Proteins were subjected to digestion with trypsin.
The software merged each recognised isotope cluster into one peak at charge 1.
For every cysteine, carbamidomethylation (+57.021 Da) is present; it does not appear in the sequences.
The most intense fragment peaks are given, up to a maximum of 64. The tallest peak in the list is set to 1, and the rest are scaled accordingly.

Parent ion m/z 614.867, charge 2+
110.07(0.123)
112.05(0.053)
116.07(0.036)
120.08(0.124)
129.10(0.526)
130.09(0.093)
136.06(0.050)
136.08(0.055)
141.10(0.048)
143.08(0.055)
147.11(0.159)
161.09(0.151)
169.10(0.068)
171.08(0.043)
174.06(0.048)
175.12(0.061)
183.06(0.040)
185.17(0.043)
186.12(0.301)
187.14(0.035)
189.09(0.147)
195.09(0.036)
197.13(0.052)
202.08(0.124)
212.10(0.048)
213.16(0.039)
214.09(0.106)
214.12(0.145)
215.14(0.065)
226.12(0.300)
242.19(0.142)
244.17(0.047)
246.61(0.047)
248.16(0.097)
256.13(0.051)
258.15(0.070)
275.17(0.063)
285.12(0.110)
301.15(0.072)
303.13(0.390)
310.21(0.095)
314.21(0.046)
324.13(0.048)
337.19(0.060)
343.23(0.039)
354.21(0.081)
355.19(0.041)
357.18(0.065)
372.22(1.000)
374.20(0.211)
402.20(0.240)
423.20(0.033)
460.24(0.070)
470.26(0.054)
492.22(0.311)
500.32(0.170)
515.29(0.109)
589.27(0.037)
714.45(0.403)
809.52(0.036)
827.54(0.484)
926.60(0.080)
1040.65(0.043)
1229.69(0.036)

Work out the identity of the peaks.
y3	372.22
y1-H2O	129.10
y7	827.54
y6	714.45
b3	303.13
int NV-CO	186.12
int PQ	226.12
b4	402.20
a4	374.20
y4	500.32
y1	147.11
a2	161.09
b2	189.09
int NV	214.12
int LK	242.19
int SN	202.08
b3-H2O	285.12
y1-NH3	130.09
y3-H2O	354.21
y8	926.60
int SNV	301.15
y2-NH3	258.15
int IT	215.14
y2	275.17
int IT-H2O	197.13
int VIT	314.21
int VI-CO	185.17
b2-H2O	171.08
y9	1040.65
int VI	213.16
int TLK	343.23
y7-H2O	809.52
int IT-CO	187.14

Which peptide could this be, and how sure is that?
1) TSNVITLKPQK	99%

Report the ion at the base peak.
The peak at m/z 372.22 belongs to y3, i.e. the last 3 residues (PQK), charge 1+.

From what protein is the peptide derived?
ATP-dependent RNA helicase (LOC118276904, A0A9R0ERK2, Spodoptera frugiperda), residues 47 to 57 (other genes whose proteins hold it: 1).

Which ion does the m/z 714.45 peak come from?
m/z 714.45 = y6; the last 6 residues (TLKPQK), charge 1+.

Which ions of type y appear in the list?
y1, y2, y3, y4, y6, y7, y8 and y9.